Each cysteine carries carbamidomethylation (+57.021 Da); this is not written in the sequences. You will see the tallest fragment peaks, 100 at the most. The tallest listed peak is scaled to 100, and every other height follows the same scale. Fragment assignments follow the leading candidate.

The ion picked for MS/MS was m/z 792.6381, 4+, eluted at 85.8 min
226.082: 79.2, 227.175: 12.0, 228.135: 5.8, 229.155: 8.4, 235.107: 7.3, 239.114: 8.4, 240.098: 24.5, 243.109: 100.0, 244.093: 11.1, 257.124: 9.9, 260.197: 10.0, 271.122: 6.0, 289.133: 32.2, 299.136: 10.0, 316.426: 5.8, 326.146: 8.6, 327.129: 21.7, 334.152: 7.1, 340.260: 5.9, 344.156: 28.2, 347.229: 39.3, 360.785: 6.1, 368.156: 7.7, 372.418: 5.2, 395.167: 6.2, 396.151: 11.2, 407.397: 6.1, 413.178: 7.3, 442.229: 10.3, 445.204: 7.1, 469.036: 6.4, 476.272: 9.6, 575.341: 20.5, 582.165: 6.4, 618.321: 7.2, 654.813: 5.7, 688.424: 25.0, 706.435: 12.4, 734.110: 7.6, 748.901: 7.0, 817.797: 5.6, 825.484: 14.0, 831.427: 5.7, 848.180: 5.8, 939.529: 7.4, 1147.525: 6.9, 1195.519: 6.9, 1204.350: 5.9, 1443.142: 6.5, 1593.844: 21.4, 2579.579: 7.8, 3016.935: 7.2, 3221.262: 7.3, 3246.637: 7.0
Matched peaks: 226.08 (b2-NH3+); 228.14 (IN internal); 243.11 (b2+); 244.09 (DQ internal); 257.12 (QQ internal); 260.20 (y2+); 289.13 (CK internal); 326.15 (b3-H2O+); 327.13 (b3-NH3+); 344.16 (b3+); 347.23 (y3+); 413.18 (b4-H2O+); 445.20 (QTSQ internal); 476.27 (y4+); 575.34 (y5+); 688.42 (y6+); 748.90 (y13++); 825.48 (y7+); 939.53 (y8+); 1593.84 (y14+)
Sequences that fit:
  NQTSQQQLDDQCKPVEESINHLVESLK - high
Intensity explained: 64%; Bonds covered: 11 of 26; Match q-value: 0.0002; Observed mass: 3166.523 Da

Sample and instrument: The digesting enzyme was trypsin. Data were collected on Q Exactive.